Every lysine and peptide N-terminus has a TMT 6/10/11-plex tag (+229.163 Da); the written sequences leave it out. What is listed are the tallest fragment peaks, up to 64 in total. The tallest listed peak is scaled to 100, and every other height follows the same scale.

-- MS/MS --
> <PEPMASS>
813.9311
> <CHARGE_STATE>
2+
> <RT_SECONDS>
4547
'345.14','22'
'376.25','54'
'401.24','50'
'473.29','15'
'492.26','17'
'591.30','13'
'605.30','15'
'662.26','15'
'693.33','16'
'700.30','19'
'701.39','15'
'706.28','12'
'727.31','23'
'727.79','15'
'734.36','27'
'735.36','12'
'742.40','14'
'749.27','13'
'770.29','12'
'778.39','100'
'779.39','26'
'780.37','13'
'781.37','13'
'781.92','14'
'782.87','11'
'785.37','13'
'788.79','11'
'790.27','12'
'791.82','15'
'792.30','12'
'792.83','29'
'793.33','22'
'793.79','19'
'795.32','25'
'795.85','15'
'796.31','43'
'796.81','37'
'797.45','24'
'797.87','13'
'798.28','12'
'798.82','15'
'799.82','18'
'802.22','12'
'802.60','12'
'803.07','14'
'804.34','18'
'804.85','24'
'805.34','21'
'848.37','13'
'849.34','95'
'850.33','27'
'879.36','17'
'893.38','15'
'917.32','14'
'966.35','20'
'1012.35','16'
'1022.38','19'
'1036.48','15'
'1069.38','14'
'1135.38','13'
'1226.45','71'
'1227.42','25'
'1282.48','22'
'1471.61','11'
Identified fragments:
* 401.24 = y3
* 778.39 = y6
* 893.38 = y7
* 1022.38 = y8
* 1282.48 = y10
* 345.14 = b1
* 492.26 = b2
* 605.30 = b3
* 734.36 = b4
* 849.34 = b5
* 1012.35 = b6
* 1226.45 = b8
* 706.28 = a4
* 804.85 = precursor-18(2+)
* 735.36 = b4 M+1
* 779.39 = y6 M+1
* 850.33 = b5 M+1
* 1227.42 = b8 M+1
Candidate: DFIEDYVDILR - 99%
Mods: only the fixed ones
Chemical formula: C72[13C]4H116N15[15N]O23
Monoisotopic mass: 1625.8504 Da
From protein: Bromodomain adjacent to zinc finger domain protein 1A (BAZ1A, Q9NRL2)
Residues: 632-642
Neutral mass: 1625.848 Da

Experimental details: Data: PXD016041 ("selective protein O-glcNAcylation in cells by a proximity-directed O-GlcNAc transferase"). The sample was sourced from Homo sapiens. enzyme=trypsin. Setup: LTQ Orbitrap, CID. Fragments were measured at unit resolution, so match them within 0.5 m/z.